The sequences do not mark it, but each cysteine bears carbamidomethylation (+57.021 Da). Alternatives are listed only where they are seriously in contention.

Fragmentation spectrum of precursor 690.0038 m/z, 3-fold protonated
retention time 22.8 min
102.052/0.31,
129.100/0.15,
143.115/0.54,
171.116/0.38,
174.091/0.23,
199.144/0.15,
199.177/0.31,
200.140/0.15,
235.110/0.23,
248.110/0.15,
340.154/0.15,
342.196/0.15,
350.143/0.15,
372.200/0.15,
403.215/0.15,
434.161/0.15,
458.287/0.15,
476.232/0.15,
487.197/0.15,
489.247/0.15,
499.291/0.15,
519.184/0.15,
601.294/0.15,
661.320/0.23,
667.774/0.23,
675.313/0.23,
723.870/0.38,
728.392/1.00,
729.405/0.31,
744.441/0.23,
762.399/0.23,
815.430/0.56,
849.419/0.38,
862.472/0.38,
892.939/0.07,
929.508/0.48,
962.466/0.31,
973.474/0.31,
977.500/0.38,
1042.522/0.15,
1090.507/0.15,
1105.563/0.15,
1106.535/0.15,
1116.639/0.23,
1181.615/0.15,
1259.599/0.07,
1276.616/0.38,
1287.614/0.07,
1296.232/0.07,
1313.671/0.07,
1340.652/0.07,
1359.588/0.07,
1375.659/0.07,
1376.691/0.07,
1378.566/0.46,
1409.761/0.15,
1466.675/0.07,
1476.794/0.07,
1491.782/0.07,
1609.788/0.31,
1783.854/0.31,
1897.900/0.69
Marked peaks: [(143.115, "a2"), (171.116, "b2"), (476.232, "y4"), (675.313, "b7-18"), (723.870, "y13^2+"), (762.399, "y7"), (1259.599, "y11-17"), (1276.616, "y11"), (1609.788, "y14"), (1783.854, "y16"), (1897.900, "y17")]
Rank 1: GINSSYAVWNDVTGKAEEK (90%)
Modifications: none
Formula: C90H138N24O32
Theoretical neutral mass: 2066.9909 Da
Precursor mass error: -0.6 ppm
Intensity explained: 26%
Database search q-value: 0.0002
Measured neutral mass: 2066.990 Da
Residues whose order the peaks leave open: G1-I2, A7-V8, W9-V12, T13-K15, A16-K19

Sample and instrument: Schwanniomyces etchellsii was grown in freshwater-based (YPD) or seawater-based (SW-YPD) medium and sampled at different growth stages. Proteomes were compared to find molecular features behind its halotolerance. Enzyme: trypsin. Spectra from TripleTOF 6600+.